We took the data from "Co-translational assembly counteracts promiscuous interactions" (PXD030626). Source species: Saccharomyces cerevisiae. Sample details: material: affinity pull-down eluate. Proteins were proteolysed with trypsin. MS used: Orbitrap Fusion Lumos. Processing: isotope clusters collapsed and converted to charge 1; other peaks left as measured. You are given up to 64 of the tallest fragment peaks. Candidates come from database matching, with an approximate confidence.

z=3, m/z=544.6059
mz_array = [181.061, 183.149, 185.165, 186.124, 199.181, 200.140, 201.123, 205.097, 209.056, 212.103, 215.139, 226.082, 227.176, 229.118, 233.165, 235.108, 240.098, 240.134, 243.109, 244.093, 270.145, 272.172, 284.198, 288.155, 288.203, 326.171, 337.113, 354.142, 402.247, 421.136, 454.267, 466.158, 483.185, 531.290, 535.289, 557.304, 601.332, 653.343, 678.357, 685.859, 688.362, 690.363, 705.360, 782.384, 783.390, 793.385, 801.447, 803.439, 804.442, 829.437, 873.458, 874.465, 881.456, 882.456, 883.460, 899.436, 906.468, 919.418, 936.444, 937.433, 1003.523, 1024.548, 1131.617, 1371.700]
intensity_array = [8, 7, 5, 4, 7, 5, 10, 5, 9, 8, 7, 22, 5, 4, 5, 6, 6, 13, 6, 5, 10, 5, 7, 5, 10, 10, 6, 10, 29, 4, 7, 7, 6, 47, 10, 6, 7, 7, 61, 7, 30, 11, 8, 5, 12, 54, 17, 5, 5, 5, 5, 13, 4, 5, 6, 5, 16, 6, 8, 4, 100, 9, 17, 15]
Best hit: ENQEKPLDFENIR (prob. 0.99)
Modifications: none | Monoisotopic mass: 1630.7951 Da | Matched intensity: 59% | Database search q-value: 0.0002
Fragment matches:
mz,ion
201.123,internal LD-28
226.082,b2-18
229.118,internal LD
243.109,internal NQ
244.093,b2
288.203,y2
326.171,internal PLD
354.142,b3-18
402.247,y3
454.267,internal KPLD
483.185,b4-18
531.290,y4
557.304,y9-18^2+
678.357,y5
685.859,y11-18^2+
793.385,y6
906.468,y7
936.444,b8-18
937.433,b8-17
1003.523,y8
1131.617,y9
1371.700,y11-17